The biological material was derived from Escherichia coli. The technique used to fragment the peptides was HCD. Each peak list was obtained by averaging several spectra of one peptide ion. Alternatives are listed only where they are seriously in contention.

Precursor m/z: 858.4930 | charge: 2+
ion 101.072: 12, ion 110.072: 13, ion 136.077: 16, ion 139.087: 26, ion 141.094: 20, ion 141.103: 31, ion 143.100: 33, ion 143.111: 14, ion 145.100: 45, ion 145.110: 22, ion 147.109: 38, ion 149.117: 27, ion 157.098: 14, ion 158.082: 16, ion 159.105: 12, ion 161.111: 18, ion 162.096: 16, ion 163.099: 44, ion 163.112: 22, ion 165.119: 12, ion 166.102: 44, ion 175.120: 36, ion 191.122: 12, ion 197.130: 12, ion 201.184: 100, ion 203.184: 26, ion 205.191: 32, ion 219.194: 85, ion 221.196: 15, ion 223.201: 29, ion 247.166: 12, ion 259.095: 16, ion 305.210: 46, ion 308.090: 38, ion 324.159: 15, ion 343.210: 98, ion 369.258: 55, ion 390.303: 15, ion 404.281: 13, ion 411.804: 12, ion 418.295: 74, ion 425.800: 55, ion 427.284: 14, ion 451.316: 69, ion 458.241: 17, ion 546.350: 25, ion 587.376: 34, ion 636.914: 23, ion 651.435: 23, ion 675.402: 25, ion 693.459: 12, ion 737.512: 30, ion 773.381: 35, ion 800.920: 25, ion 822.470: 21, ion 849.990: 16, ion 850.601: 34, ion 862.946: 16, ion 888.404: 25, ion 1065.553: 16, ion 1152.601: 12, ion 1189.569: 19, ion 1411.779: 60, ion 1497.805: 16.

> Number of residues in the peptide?
Its length is 9 residues.

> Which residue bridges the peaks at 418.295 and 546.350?
Between the peaks lies a gap of 128.055, matching glutamine (Q), for which the residue mass is 128.059.

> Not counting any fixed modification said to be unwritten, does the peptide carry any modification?
Yes. Present: an iTRAQ 8-plex tag on the N-terminus and an iTRAQ 8-plex tag on K9.

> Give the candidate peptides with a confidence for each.
(itraq8)-LQEFQDSLK(itraq8)
Confidence: very strong, 99%

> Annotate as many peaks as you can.
418.295: b1
451.316: y1
305.210: cleaved tag
675.402: b3
546.350: b2
651.435: y3
822.470: b4
1065.553: b6
849.990: p-NH3²⁺
390.303: a1
101.072: Imm-Q
1152.601: b7

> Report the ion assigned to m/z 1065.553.
m/z 1065.553 represents b6, namely the first 6 residues (LQEFQD), charge 1+.

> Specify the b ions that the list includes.
b1, b2, b3, b4, b6 and b7.

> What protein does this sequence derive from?
Sec-independent protein translocase protein TatB (tatB, P69425), residues 56 to 64.

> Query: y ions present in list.
y1 and y3.